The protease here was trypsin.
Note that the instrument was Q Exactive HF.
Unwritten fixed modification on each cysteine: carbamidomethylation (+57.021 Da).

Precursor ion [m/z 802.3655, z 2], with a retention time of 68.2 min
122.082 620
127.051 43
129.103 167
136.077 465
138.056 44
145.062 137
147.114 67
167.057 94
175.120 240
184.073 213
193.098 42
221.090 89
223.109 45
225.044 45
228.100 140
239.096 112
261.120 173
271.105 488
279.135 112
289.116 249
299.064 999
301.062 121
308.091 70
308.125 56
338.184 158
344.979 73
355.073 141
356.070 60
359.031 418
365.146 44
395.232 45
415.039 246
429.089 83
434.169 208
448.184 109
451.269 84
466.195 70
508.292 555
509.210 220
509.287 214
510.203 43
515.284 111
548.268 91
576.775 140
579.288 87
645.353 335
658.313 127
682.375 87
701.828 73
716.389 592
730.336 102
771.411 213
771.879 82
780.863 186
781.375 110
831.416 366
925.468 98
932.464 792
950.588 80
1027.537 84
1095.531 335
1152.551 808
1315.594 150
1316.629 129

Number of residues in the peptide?
14 residues long.

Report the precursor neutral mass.
The neutral mass is 1602.716 Da, from (m/z − 1.00728) × 2.

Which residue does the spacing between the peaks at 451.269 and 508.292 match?
Observed 57.023, residue mass 57.021, matched to glycine (G).

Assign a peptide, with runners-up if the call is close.
[Carbamyl]-TGSYGYTDAHGLYR, good, 90%

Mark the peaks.
1152.551,y_10
932.464,y_8
716.389,y_6
508.292,y_4
271.105,b_3-H2O
136.077,immonium Y
831.416,y_7
645.353,y_5
1095.531,y_9
289.116,b_3
175.120,y_1
184.073,b_2-H2O
434.169,b_4-H2O
261.120,a_3
338.184,y_2
576.775,y_10++
145.062,b_1
658.313,y_11++
730.336,y_13++
548.268,y_9++
451.269,y_3
701.828,y_12++
308.125,GSY internal
365.146,GSYG internal

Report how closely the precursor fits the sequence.
The calculated value is m/z 802.3604, and the resulting error is +6.3 ppm.